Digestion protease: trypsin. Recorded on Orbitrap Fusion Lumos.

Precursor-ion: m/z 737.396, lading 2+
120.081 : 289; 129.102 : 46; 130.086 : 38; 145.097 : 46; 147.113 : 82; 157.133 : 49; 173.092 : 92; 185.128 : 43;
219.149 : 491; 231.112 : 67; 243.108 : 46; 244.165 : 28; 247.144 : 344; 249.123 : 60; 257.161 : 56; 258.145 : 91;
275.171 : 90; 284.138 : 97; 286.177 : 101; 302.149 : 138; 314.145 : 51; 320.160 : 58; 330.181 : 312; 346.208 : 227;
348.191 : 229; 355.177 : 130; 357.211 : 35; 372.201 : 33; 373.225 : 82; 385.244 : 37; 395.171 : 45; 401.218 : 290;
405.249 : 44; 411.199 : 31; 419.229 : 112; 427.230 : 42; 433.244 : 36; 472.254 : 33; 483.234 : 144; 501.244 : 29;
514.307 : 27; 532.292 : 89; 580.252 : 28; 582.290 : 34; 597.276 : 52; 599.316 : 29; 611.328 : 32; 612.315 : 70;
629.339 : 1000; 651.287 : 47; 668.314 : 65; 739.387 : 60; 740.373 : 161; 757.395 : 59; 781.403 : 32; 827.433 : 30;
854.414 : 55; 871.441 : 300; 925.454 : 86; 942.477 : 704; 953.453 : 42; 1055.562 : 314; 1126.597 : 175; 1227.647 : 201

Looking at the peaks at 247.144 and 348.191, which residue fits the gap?
Observed difference: 101.047. Matching residue: threonine (T). Residue mass: 101.048.

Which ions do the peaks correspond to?
y1 147.113
y2 275.171
y3 346.208
y4 532.292
y5 629.339
y6 757.395
y7 871.441
y8 942.477
y9 1055.562
y10 1126.597
y11 1227.647
b2 247.144
b3 348.191
b4 419.229
y1-H2O 129.102
y1-NH3 130.086
y2-H2O 257.161
y2-NH3 258.145
y5-NH3 612.315
y6-NH3 740.373
y7-NH3 854.414
y8-NH3 925.454
b3-H2O 330.181
b4-H2O 401.218
b8-H2O 827.433
a2 219.149
int TA-CO 145.097
int AI-CO 157.133
int TA 173.092
int AI 185.128
int FT-H2O 231.112
int NQ 243.108
int FT 249.123
int PW 284.138
int TAI 286.177
int FTA-H2O 302.149
int ANQ 314.145
int FTA 320.160
int PWA 355.177
int TAIA 357.211
int ANQP 411.199
int IANQ 427.230
int FTAI 433.244
int QPWA 483.234
immonium F 120.081

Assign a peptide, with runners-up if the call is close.
VFTAIANQPWAQK
P(correct): 0.99

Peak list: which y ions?
y1, y2, y3, y4, y5, y6, y7, y8, y9, y10 and y11.

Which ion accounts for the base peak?
m/z 629.339 is labelled y5, which refers to the last 5 residues (PWAQK), charge 1+.

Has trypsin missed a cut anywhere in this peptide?
Zero missed sites.